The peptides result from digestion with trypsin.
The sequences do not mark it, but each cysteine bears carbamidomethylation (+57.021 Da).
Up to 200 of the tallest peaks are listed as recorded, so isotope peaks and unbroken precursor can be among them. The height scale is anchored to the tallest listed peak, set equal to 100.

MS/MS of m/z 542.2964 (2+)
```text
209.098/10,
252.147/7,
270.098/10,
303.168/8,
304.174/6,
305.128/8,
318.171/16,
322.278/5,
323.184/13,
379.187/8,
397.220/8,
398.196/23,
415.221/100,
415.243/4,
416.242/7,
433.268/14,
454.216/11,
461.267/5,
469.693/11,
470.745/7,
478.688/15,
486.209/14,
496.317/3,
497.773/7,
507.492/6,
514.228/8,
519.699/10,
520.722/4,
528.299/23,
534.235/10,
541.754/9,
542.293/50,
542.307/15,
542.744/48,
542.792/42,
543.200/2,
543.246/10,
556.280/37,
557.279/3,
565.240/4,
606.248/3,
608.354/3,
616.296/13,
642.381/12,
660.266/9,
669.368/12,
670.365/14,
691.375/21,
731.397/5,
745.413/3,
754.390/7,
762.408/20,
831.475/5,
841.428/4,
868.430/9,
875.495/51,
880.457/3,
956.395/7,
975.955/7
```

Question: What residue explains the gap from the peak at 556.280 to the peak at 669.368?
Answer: Gap 113.088: leucine or isoleucine (L/I), residue mass 113.084.

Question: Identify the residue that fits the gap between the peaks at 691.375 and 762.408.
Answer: The gap comes to 71.033. The residue that fits is alanine (A), residue mass 71.037.

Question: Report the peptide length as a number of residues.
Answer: Its length is 10 residues.

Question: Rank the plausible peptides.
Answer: AHLAYIPNGK (0.95)

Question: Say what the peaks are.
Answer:
209.098,b2+
318.171,y3+
398.196,y4-NH3+
415.221,y4+
542.293,precursor++
542.792,precursor++ iso1
556.280,b5+
557.279,b5+ iso1
669.368,b6+
691.375,y6+
762.408,y7+
875.495,y8+
880.457,b8+

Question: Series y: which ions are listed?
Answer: y3, y4, y6, y7 and y8.

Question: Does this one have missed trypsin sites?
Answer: No, none.

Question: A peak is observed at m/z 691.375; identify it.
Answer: What appears at m/z 691.375 is y6+, namely the last 6 residues (YIPNGK), charge 1+.